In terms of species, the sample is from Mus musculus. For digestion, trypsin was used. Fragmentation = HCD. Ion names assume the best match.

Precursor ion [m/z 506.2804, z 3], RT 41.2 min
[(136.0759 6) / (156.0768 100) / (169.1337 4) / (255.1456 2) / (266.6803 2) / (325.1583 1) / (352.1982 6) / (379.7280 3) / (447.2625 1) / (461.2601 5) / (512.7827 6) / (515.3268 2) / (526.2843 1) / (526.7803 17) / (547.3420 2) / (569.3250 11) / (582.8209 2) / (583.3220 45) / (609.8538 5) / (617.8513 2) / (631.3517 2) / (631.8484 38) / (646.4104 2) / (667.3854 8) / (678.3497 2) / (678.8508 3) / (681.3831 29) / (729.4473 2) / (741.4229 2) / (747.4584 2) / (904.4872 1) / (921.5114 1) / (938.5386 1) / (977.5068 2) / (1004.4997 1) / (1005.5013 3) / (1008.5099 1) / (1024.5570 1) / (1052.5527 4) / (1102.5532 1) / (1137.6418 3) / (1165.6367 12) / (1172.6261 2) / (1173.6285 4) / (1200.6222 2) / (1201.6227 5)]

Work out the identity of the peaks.
y1 = 156.0768, y2 = 255.1456, y3 = 352.1982, b2^2+ = 266.6803, b4^2+ = 379.7280, b5 = 921.5114, b5^2+ = 461.2601, b6 = 1052.5527, b6^2+ = 526.7803, b7 = 1165.6367, b7^2+ = 583.3220, b8^2+ = 631.8484, b9^2+ = 681.3831, b2-NH3 = 515.3268, b4-NH3 = 741.4229, b5-NH3 = 904.4872, a6 = 1024.5570, a7 = 1137.6418, immonium Y = 136.0759

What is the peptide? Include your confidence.
[+304.2071]-ARPEYMLPVH
ID confidence: very strong
Lower-ranked matches: none